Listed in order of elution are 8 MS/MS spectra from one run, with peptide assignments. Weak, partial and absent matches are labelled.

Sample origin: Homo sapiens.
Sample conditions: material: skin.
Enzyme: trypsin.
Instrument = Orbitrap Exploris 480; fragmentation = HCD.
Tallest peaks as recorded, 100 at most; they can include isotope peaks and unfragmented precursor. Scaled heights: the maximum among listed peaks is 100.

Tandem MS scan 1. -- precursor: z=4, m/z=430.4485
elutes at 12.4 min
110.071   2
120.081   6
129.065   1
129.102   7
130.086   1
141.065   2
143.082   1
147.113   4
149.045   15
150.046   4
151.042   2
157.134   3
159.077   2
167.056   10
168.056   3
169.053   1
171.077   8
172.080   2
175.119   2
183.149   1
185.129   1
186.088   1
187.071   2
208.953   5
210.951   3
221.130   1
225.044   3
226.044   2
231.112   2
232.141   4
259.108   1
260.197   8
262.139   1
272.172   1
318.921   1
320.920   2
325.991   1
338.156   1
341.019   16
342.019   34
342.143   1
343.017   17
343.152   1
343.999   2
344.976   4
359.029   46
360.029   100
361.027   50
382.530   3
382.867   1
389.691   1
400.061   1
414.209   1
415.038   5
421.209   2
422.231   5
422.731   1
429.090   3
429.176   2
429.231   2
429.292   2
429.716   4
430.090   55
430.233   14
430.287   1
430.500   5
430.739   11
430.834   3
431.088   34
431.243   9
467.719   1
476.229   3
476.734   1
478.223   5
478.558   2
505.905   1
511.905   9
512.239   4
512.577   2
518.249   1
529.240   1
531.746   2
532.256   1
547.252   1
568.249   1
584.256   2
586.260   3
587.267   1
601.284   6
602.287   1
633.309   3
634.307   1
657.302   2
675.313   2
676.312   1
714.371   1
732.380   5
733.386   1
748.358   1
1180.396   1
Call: FGQGAHHAAGQAGN(-17.03)EAGR (less likely, 35%)
Labelled peaks: 110.071 = immonium H; 120.081 = immonium F; 175.119 = y1; 232.141 = y2; 414.209 = y4-H2O; 467.719 = b10++; 529.240 = y5; 531.746 = b11++; 568.249 = y6-H2O; 586.260 = y6; 587.267 = y6 isotope; 657.302 = y7

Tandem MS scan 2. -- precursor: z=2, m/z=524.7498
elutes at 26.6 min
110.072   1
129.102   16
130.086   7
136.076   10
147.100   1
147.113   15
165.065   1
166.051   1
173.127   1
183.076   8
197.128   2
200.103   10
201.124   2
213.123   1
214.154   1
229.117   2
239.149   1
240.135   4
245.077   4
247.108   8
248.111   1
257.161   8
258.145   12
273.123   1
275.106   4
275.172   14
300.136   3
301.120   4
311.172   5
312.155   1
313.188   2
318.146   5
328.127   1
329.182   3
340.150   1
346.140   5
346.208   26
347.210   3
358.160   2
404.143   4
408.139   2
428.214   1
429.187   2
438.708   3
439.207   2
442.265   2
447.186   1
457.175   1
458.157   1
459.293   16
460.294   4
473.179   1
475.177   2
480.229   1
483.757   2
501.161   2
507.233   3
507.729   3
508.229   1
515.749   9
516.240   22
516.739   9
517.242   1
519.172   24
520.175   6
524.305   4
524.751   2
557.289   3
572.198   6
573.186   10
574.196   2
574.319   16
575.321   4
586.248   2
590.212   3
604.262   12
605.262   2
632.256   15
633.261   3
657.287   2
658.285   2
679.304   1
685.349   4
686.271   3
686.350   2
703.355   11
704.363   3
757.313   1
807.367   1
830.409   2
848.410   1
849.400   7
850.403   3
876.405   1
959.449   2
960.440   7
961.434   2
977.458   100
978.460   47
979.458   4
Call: AQ(-17.03)YEDIAQK (more likely than not, 70%)
Labelled peaks: 129.102 = y1-H2O; 130.086 = y1-NH3; 136.076 = immonium Y; 147.113 = y1; 165.065 = b2-H2O; 166.051 = b2-NH3; 183.076 = b2; 200.103 = AQ internal; 201.124 = DI-CO internal; 229.117 = DI internal; 245.077 = ED internal; 257.161 = y2-H2O; 258.145 = y2-NH3; 275.172 = y2; 313.188 = IAQ internal; 318.146 = a3; 328.127 = b3-H2O; 329.182 = y3-NH3; 340.150 = EDI-H2O internal; 346.140 = b3; 346.208 = y3; 347.210 = y3 isotope; 358.160 = EDI internal; 404.143 = Q(-17.03)YE internal; 408.139 = YED internal; 428.214 = DIAQ internal; 442.265 = y4-NH3; 447.186 = a4; 457.175 = b4-H2O; 458.157 = b4-NH3; 459.293 = y4; 460.294 = y4 isotope; 475.177 = b4; 480.229 = y8-H2O++; 515.749 = prec-H2O++; 516.240 = prec-NH3++; 516.739 = prec-NH3++ isotope; 517.242 = prec-NH3++ 2nd isotope; 519.172 = Q(-17.03)YED internal; 520.175 = Q(-17.03)YED internal isotope; 524.751 = prec++; 557.289 = y5-NH3; 572.198 = b5-H2O; 573.186 = b5-NH3; 574.319 = y5; 575.321 = y5 isotope; 590.212 = b5; 685.349 = y6-H2O; 686.271 = b6-NH3; 686.350 = y6-H2O isotope; 703.355 = y6; 704.363 = y6 isotope; 848.410 = y7-H2O; 849.400 = y7-NH3; 850.403 = y7-NH3 isotope; 959.449 = y8-H2O; 960.440 = y8-NH3; 977.458 = y8; 978.460 = y8 isotope; 979.458 = y8 2nd isotope

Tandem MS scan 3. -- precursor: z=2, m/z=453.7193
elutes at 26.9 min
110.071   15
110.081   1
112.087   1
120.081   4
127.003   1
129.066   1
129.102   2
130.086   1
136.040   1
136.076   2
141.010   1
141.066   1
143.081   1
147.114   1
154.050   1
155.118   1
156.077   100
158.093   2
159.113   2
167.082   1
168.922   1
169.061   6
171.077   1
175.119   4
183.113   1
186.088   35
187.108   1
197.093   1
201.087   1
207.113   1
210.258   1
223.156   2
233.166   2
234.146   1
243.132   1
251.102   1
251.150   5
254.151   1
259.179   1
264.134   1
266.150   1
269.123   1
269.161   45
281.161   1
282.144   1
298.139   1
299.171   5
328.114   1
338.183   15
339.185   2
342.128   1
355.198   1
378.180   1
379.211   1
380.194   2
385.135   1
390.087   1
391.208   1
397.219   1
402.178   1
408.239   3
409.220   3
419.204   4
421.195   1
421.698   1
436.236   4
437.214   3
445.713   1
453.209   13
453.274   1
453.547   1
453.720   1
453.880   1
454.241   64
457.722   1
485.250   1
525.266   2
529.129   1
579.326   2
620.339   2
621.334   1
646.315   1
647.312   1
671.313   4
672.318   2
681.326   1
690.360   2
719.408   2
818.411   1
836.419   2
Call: T(-18.01)DEGIAYR (less likely, 15%); else TD(-18.01)EGIAYR (less likely, 15%); else TDE(-18.01)GIAYR (less likely, 10%)
Labelled peaks under the best match: 112.087 = immonium R-NH3; 136.076 = immonium Y; 158.093 = y1-NH3; 171.077 = a2; 175.119 = y1; 328.114 = b3; 338.183 = y2; 339.185 = y2 isotope; 385.135 = b4; 391.208 = y3-H2O; 409.220 = y3; 453.720 = prec++; 579.326 = y5; 690.360 = y6-H2O

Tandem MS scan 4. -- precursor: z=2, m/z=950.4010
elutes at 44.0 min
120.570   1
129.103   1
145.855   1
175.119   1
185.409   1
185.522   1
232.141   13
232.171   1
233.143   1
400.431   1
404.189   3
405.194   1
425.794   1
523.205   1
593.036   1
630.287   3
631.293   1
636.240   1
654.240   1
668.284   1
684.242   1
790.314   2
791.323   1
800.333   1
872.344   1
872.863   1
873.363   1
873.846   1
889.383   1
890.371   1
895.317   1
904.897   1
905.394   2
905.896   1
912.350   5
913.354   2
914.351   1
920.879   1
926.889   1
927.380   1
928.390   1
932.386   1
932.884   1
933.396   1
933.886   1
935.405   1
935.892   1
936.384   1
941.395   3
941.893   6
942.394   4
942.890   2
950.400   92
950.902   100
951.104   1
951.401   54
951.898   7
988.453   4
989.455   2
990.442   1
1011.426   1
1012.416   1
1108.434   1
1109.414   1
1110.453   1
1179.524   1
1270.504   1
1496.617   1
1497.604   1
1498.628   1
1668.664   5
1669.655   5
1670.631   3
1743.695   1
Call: GVSGSC(+57.02)NIDVVC(+57.02)PEGDGR with a sodium ion in place of a proton (+21.982 Da) (unlocalised) (highly likely, 90%)
Species: Achromobacter lyticus
Labelled peaks: 129.103 = a2; 175.119 = y1; 232.141 = y2; 233.143 = y2 isotope; 404.189 = y4; 405.194 = y4 isotope; 630.287 = y6; 631.293 = y6 isotope; 668.284 = y12-NH3++; 790.314 = y7; 791.323 = y7 isotope; 800.333 = y14++; 872.344 = y16++; 889.383 = y8; 895.317 = b9-NH3; 912.350 = b9; 913.354 = b9 isotope; 914.351 = b9 2nd isotope; 941.395 = prec-H2O++; 941.893 = prec-NH3++; 942.394 = prec-NH3++ isotope; 942.890 = prec-NH3++ 2nd isotope; 950.400 = prec++; 950.902 = prec++ isotope; 951.401 = prec++ 2nd isotope; 951.898 = prec++ 3rd isotope; 988.453 = y9; 989.455 = y9 isotope; 1011.426 = b10; 1108.434 = y10-NH3; 1270.504 = b12; 1496.617 = b14; 1668.664 = b16; 1669.655 = b16 isotope; 1743.695 = y16

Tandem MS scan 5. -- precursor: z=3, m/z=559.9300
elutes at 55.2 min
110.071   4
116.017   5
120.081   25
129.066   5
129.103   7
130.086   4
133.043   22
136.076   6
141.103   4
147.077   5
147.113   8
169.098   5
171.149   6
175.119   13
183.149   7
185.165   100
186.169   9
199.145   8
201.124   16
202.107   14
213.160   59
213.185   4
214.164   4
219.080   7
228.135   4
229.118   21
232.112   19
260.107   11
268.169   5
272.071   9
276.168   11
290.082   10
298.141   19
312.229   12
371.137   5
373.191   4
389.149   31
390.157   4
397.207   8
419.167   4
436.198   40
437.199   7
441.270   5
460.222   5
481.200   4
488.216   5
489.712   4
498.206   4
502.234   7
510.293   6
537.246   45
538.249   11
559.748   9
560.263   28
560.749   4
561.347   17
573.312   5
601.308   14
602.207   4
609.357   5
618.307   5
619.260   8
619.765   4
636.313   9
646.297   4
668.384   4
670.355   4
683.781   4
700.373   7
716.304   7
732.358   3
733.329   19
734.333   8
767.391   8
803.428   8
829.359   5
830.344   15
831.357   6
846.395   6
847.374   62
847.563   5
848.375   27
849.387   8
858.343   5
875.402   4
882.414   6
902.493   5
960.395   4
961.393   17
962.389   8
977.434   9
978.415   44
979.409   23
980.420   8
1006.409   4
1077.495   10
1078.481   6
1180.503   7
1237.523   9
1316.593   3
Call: LVVEC(+57.02)VMNN(-17.03)VTC(+57.02)TR (more likely than not, 75%)
Labelled peaks: 133.043 = immonium C(cam); 171.149 = VV-CO internal; 175.119 = y1; 185.165 = a2; 186.169 = a2 isotope; 199.145 = VV internal; 201.124 = VT internal; 213.160 = b2; 214.164 = b2 isotope; 229.118 = VE internal; 232.112 = C(+57.02)V-CO internal; 260.107 = C(+57.02)V internal; 272.071 = EC(+57.02)-H2O internal; 276.168 = y2; 290.082 = EC(+57.02) internal; 298.141 = N(-17.03)VT internal; 312.229 = b3; 371.137 = VEC(+57.02)-H2O internal; 389.149 = VEC(+57.02) internal; 419.167 = y3-NH3; 436.198 = y3; 437.199 = y3 isotope; 441.270 = b4; 481.200 = y8-NH3++; 488.216 = VVEC(+57.02) internal; 489.712 = y8++; 537.246 = y4; 538.249 = y4 isotope; 573.312 = a5; 601.308 = b5; 618.307 = y5-H2O; 619.260 = y10++; 619.765 = y10++ isotope; 636.313 = y5; 683.781 = y11++; 700.373 = b6; 716.304 = y6-NH3; 733.329 = y6; 734.333 = y6 isotope; 829.359 = y7-H2O; 830.344 = y7-NH3; 847.374 = y7; 848.375 = y7 isotope; 960.395 = y8-H2O; 961.393 = y8-NH3; 962.389 = y8-NH3 isotope; 978.415 = y8; 1077.495 = y9; 1237.523 = y10

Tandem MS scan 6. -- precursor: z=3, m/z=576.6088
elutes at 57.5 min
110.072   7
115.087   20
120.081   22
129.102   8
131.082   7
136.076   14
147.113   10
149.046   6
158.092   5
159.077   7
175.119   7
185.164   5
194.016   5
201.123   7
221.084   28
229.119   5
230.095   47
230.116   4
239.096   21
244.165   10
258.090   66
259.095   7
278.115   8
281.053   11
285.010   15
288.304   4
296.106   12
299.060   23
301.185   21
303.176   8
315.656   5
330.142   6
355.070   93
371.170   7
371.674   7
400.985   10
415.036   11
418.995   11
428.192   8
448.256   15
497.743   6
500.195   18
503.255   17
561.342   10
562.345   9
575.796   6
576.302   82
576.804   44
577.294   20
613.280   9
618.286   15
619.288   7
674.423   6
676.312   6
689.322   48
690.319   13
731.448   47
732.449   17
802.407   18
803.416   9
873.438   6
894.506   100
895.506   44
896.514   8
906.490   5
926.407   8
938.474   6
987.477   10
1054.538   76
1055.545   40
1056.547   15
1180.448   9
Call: (+26.02)-QC(+57.02)ANLQNAIADAEQR (highly likely, 85%)
Modifications: an acetaldehyde adduct on the N-terminus and carbamidomethylation on C2; Error: -0.6 ppm; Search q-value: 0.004; Species: Homo sapiens
Labelled peaks: 158.092 = y1-NH3; 175.119 = y1; 303.176 = y2; 500.195 = b4; 503.255 = y4; 613.280 = b5; 618.286 = y5; 619.288 = y5 isotope; 689.322 = y6; 690.319 = y6 isotope; 802.407 = y7; 803.416 = y7 isotope; 873.438 = y8; 926.407 = b8; 987.477 = y9

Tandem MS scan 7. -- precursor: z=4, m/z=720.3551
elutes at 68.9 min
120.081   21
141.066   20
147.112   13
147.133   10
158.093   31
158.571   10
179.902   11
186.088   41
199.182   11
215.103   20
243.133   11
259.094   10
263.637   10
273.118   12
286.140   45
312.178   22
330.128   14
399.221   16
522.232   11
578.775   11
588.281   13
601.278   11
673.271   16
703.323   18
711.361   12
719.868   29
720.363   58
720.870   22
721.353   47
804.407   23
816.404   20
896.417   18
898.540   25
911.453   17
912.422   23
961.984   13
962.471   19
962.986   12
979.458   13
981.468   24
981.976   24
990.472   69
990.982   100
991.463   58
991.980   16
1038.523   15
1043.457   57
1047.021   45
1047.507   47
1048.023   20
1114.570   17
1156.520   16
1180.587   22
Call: NASAEEAIIGTDVLQDHNAILDFEHR (almost certain, 99%)
Modifications: none; Error: +0.7 ppm; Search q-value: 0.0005; Species: Homo sapiens
Labelled peaks: 120.081 = immonium F; 158.093 = a2; 186.088 = b2; 215.103 = DV internal; 259.094 = EE internal; 273.118 = b3; 286.140 = y4-NH3++; 312.178 = y2; 330.128 = AEE internal; 588.281 = y4; 673.271 = b7; 703.323 = y5; 804.407 = y13++; 816.404 = y6; 911.453 = y15++; 961.984 = y16++; 981.468 = y17-H2O++; 981.976 = y17-H2O++ isotope; 990.472 = y17++; 990.982 = y17++ isotope; 1038.523 = y18-NH3++; 1047.021 = y18++; 1114.570 = y9

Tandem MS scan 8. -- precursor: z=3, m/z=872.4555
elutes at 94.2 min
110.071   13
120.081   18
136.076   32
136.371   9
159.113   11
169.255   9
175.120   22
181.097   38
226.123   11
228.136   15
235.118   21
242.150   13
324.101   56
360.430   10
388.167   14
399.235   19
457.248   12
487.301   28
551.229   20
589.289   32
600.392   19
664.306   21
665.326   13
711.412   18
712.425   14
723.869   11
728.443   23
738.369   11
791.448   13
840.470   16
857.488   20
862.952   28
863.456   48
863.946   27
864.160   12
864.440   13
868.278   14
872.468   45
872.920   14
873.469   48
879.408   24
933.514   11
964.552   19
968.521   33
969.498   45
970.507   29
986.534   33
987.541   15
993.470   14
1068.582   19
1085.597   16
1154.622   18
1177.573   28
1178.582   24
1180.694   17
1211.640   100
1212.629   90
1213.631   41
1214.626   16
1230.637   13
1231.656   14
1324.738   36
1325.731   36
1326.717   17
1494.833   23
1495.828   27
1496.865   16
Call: unassigned